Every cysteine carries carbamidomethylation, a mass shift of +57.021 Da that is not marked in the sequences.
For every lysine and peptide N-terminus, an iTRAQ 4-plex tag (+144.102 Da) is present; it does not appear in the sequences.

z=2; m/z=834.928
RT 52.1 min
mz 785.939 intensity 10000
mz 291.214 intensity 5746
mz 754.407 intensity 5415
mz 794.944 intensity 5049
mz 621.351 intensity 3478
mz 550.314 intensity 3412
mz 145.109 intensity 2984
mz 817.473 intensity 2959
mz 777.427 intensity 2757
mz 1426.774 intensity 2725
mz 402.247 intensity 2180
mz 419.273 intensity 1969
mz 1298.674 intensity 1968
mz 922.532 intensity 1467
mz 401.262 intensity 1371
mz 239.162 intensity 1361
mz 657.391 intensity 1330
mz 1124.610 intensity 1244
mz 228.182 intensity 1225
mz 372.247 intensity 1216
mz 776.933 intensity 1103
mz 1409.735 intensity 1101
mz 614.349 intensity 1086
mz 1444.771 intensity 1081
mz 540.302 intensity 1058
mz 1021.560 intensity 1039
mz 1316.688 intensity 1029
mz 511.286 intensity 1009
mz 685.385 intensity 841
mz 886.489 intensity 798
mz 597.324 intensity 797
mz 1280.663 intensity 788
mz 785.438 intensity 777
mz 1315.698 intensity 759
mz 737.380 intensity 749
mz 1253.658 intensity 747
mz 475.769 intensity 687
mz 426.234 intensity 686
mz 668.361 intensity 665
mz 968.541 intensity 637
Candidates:
#1 ARGQGAS(ph)PVAMQK [very strong, 99%]
Modifications: phosphorylation on S7
Intensity explained: 67%
Backbone bonds with an ion: 8 of 12
Protein match: Vinculin (Vcl, Q64727)
Taxon: Mus musculus
Fragment assignments: 785.939 is parent-98^2, 291.214 is y1, 754.407 is b7-98, 621.351 is y4, 550.314 is y3, 145.109 is whole tag, 817.473 is y6, 402.247 is y2-17, 419.273 is y2, 401.262 is y2-18, 657.391 is a6, 372.247 is b2, 614.349 is b5, 540.302 is b4-17, 1021.560 is b10-98, 511.286 is b10-98^2, 685.385 is b6, 886.489 is y7-98, 597.324 is b5-17, 1280.663 is b12-98, 475.769 is b9-98^2, 426.234 is b8-98^2, 668.361 is b6-17

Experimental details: Sample organism: Mus musculus. Conditions of this sample: material: primary astrocytes; extract: singly phosphorylated peptides; fraction: 2. Protease: trypsin. For these measurements the instrument was Q Exactive.